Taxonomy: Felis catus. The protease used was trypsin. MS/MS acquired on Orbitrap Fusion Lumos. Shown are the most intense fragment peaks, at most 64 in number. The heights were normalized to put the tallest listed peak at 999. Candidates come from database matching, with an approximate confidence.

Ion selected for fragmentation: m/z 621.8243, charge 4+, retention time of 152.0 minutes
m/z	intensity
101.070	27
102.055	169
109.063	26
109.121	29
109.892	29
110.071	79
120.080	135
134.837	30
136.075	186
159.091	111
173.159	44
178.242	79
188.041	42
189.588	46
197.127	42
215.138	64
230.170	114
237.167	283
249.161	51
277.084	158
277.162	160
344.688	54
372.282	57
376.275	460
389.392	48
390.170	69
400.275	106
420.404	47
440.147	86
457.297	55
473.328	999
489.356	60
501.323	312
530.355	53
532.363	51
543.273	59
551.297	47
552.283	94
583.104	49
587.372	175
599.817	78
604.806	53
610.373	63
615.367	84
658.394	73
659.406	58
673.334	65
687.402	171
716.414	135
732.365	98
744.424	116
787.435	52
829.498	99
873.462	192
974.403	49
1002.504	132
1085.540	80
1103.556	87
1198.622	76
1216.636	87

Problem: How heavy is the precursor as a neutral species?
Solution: Applying (m/z − 1.00728) × 4 yields 2483.268 Da.

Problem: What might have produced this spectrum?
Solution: {"(tmt)-GITWGEETLM(ox)EYLENPK(tmt)": "confident, 99%"}

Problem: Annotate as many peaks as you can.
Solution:
mz,ion
376.275,y1
473.328,y2
237.167,y2^2
587.372,y3
716.414,y4
829.498,y5
400.275,b2
501.323,b3
687.402,b4
744.424,b5
873.462,b6
1002.504,b7
1103.556,b8
1216.636,b9
1085.540,b8-H2O
1198.622,b9-H2O
372.282,a2
659.406,a4
197.127,int. IT-H2O
215.138,int. IT
277.084,int. M(ox)E
390.170,int. LM(ox)E
440.147,int. M(ox)EY
102.055,imm. E
136.075,imm. Y
159.091,imm. W
230.170,tag ion

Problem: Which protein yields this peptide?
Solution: Cytochrome c (CYCS, P62894, Bos taurus), residues 57 to 73; number of other genes with the same peptide: 1.